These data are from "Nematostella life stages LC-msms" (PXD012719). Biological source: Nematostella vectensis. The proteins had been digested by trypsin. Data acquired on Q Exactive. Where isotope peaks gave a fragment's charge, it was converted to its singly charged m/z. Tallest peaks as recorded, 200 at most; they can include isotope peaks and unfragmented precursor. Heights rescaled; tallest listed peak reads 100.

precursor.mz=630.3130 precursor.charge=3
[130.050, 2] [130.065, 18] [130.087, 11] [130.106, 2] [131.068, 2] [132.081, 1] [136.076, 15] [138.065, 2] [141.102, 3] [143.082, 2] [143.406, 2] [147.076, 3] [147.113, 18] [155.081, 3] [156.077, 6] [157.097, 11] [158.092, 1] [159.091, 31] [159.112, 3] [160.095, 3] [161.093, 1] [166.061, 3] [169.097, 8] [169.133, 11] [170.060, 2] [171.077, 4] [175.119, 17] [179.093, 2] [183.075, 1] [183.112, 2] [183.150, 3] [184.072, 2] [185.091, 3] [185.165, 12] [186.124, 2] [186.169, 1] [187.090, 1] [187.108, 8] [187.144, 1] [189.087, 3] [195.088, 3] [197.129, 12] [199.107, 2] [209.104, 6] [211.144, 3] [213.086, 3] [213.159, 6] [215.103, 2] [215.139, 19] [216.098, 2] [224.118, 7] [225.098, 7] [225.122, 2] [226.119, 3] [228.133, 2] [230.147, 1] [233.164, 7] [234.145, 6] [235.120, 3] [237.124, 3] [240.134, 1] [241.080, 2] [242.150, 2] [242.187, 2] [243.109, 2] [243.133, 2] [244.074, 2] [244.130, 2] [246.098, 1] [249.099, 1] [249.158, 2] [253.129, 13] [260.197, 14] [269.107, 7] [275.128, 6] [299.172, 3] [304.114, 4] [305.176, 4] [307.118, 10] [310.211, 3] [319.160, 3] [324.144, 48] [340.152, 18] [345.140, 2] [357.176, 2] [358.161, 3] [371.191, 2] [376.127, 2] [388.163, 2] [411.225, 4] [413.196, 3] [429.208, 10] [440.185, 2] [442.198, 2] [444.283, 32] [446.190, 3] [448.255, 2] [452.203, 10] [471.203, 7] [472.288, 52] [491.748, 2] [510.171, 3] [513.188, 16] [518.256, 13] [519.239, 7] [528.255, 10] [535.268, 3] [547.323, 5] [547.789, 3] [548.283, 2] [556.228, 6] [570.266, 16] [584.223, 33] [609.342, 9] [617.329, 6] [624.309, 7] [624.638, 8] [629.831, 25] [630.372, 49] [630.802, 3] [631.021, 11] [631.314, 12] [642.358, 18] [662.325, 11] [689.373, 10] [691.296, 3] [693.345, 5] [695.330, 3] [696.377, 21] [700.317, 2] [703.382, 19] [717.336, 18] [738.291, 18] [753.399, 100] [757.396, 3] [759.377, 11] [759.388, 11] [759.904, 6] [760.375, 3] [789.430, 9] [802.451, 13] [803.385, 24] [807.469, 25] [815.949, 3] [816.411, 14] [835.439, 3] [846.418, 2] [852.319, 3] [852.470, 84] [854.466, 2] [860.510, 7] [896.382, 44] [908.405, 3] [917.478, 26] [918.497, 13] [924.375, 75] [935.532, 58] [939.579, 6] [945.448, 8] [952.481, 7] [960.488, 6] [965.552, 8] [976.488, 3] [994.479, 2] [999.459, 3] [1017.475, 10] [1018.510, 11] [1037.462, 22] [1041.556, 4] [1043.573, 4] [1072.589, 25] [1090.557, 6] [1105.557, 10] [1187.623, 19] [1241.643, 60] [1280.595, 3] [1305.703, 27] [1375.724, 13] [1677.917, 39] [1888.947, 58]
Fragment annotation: 175.119 is y1 +R; 472.288 is y4 +PSL; 609.342 is y5 +H; 305.176 is y5^2; 696.377 is y6 +S; 753.399 is y7 +G; 852.470 is y8 +V; 965.552 is y9 +I; 1305.703 is y12 +PGW; 513.188 is b4; 584.223 is b5 +A; 738.291 is b7 +PG; 924.375 is b8 +W; 1037.462 is b9 +I; 519.239 is b9^2; 1280.595 is b12 +VGS; 158.092 is y1-NH3; 228.133 is y4-NH3^2; 835.439 is y8-NH3; 700.317 is b13-H2O^2; 556.228 is a5; 896.382 is a8; 624.309 is precursor-H2O^3; 226.119 is int APG; 244.130 is int VGS; 159.091 is imm(W); 160.095 is imm(W) isotope; 624.638 is precursor-H2O^3 isotope
Peptide: C(cam)GTH(cam)APGWIVGSHPSLR
Chance of being right: 45%
Alternative assignments: (cam)-C(cam)GTHAPGWIVGSHPSLR, probability 20%
The doubt is over which residue is modified.
Observed mass: 1887.917 Da